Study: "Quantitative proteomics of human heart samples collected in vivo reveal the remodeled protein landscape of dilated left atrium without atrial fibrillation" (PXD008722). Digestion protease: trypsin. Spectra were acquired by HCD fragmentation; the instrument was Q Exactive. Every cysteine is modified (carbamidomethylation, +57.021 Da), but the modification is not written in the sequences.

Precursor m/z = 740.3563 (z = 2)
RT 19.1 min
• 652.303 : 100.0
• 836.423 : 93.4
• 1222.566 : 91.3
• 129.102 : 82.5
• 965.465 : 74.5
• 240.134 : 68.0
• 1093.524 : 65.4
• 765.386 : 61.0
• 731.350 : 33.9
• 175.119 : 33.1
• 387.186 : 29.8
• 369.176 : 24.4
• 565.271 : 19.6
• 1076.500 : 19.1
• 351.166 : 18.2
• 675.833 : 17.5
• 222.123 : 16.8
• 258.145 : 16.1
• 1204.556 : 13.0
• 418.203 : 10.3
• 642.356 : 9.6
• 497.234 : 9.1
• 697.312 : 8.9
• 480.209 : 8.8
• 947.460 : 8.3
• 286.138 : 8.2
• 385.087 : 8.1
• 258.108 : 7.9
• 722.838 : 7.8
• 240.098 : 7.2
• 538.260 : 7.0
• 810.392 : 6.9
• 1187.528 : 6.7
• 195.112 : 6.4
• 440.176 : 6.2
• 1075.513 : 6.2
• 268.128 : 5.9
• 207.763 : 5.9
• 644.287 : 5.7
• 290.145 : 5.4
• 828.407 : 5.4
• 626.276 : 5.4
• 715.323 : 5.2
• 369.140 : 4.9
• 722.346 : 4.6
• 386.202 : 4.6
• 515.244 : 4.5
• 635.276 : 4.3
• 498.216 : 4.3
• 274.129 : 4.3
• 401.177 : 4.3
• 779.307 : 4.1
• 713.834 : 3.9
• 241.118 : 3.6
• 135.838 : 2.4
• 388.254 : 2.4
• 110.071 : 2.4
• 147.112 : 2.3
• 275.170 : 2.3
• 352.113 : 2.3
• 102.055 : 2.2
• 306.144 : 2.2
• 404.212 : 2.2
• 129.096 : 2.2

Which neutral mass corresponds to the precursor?
Taking the proton mass 1.00728 off the m/z and then multiplying by 2 gives 1478.698 Da.

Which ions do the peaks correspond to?
175.119 is y1 +R, 290.145 is y2 +D, 418.203 is y3 +Q, 565.271 is y4 +F, 652.303 is y5 +S, 765.386 is y6 +I, 836.423 is y7 +A, 965.465 is y8 +E, 1093.524 is y9 +Q, 1222.566 is y10 +E, 675.833 is y11^2 +K, 258.145 is b2 +EK, 387.186 is b3 +E, 515.244 is b4 +Q, 644.287 is b5 +E, 715.323 is b6 +A, 828.407 is b7 +I, 401.177 is y3-NH3, 635.276 is y5-NH3, 947.460 is y8-H2O, 1075.513 is y9-H2O, 1076.500 is y9-NH3, 538.260 is y9-H2O^2, 1204.556 is y10-H2O, 240.134 is b2-H2O, 241.118 is b2-NH3, 369.176 is b3-H2O, 497.234 is b4-H2O, 498.216 is b4-NH3, 626.276 is b5-H2O, 697.312 is b6-H2O, 810.392 is b7-H2O, 102.055 is a1, 731.350 is prec-H2O^2, 240.098 is int EQ-H2O, 258.108 is int EQ, 386.202 is int KEQ

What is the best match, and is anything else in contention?
EKEQEAISFQDR
Confidence: 99%

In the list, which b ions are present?
b2, b3, b4, b5, b6 and b7.

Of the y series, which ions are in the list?
y1, y2, y3, y4, y5, y6, y7, y8, y9, y10 and y11.

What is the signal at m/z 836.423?
m/z 836.423 represents y7, namely the last 7 residues (AISFQDR), charge 1+.